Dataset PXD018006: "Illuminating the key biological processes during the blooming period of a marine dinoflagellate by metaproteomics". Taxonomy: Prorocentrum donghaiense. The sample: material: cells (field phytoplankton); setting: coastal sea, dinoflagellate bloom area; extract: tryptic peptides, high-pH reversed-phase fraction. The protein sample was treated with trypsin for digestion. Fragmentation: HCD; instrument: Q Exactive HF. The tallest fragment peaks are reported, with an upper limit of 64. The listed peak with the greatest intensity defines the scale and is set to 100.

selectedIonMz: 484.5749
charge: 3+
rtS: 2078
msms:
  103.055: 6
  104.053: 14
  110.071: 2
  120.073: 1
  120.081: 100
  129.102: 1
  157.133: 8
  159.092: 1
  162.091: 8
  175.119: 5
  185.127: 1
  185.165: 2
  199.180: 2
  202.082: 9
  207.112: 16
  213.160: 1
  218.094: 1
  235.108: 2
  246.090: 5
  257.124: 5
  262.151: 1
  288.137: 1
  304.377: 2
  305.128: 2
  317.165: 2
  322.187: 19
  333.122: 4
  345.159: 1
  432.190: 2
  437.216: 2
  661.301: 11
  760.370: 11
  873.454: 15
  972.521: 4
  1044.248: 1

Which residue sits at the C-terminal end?
R (arginine).

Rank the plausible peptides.
FSGGMVLVSHDFR
Estimated probability: 99%

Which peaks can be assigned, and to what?
- 104.05: imm(M)
- 110.07: imm(H)
- 120.08: imm(F)
- 175.12: y1+
- 185.17: internal-VL-CO
- 202.08: internal-SGG
- 207.11: a2+
- 213.16: internal-VL
- 235.11: b2+
- 246.09: internal-GGM
- 288.14: internal-GMV
- 322.19: y2+
- 333.12: internal-SGGM
- 345.16: internal-GGMV
- 437.22: y3+
- 661.30: y5+
- 760.37: y6+
- 873.45: y7+
- 972.52: y8+

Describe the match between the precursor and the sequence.
The theoretical value, m/z 484.5748, yields a relative error of +0.1 ppm.